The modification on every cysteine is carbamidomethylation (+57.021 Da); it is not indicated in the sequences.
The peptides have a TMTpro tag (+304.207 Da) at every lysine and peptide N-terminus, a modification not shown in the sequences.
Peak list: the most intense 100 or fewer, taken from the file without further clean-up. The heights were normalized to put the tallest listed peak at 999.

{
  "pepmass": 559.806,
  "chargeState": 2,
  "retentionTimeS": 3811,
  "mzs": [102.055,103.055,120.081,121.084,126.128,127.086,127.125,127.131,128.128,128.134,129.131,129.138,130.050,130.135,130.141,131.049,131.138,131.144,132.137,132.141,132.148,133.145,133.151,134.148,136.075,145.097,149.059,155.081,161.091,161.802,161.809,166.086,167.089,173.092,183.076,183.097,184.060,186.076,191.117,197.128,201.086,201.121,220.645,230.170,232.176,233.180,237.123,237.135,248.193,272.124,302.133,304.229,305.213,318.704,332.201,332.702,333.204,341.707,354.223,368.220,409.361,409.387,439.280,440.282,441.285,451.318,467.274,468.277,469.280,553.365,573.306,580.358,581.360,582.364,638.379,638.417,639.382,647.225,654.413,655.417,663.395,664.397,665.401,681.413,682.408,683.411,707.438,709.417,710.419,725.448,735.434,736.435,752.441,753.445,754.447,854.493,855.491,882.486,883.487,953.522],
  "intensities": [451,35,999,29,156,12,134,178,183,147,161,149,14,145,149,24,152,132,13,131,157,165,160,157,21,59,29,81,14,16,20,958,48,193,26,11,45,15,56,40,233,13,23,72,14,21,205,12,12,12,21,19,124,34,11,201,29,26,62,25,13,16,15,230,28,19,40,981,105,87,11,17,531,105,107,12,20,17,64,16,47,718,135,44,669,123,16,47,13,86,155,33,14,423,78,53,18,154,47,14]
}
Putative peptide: YLTAEAF, secure
Formula: C47[13C]7H80N8[15N]2O15; Matched intensity: 89%; Bond coverage: 6 of 6; Species: Homo sapiens; Measured neutral mass: 1117.597 Da; Order taken from the database: none
Assigned peaks: 102.055 -> Imm-E, 120.081 -> Imm-F, 121.084 -> Imm-F M+1, 126.128 -> reporter, 127.125 -> reporter, 127.131 -> reporter, 128.128 -> reporter, 128.134 -> reporter, 129.131 -> reporter, 129.138 -> reporter, 130.135 -> reporter, 130.141 -> reporter, 131.138 -> reporter, 131.144 -> reporter, 132.137 -> reporter, 132.141 -> reporter, 132.148 -> reporter, 133.145 -> reporter, 133.151 -> reporter, 134.148 -> reporter, 136.075 -> Imm-Y, 145.097 -> internal TA-28, 155.081 -> internal TA-18, 166.086 -> y1, 167.089 -> y1 M+1, 173.092 -> internal TA, 183.076 -> internal AE-18, 201.086 -> internal AE, 237.123 -> y2, 272.124 -> internal AEA, 302.133 -> internal TAE, 305.213 -> cleaved tag, 440.282 -> a1, 441.285 -> a1 M+1, 468.277 -> b1, 469.280 -> b1 M+1, 553.365 -> a2, 581.360 -> b2, 582.364 -> b2 M+1, 654.413 -> a3, 655.417 -> a3 M+1, 664.397 -> b3-18, 665.401 -> b3-18 M+1, 682.408 -> b3, 683.411 -> b3 M+1, 725.448 -> a4, 735.434 -> b4-18, 736.435 -> b4-18 M+1, 753.445 -> b4, 754.447 -> b4 M+1, 854.493 -> a5, 855.491 -> a5 M+1, 882.486 -> b5, 883.487 -> b5 M+1, 953.522 -> b6

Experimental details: Organism(s): Homo sapiens. Digestion: trypsin. The measurements used Q Exactive as the mass spectrometer and HCD for fragmentation.